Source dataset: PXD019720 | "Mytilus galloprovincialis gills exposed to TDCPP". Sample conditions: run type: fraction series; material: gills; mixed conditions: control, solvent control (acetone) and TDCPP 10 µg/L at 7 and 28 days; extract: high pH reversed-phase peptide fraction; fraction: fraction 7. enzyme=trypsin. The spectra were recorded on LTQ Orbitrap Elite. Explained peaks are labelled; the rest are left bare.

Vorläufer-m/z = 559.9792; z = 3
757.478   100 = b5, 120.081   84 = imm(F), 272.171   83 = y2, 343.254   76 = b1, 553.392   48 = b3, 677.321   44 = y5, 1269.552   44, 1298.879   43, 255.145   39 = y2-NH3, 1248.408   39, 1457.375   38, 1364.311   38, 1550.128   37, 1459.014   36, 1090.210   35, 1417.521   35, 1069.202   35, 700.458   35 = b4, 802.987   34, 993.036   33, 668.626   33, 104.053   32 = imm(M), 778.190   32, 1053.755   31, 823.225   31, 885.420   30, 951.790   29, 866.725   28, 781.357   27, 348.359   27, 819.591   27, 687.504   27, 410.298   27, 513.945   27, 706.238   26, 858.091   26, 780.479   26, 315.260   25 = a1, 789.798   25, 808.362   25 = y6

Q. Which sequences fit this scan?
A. [+229.1629]-LPLFGLMFEEPR
Conf.: very strong
Other contenders: n/a

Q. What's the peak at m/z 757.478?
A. At m/z 757.478 the ion is b5, which denotes the first 5 residues (LPLFG), charge 1+.

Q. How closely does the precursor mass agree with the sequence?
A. The error is -0.3 ppm relative to the theoretical m/z of 559.9794.

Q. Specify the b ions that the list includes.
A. b1, b3, b4 and b5.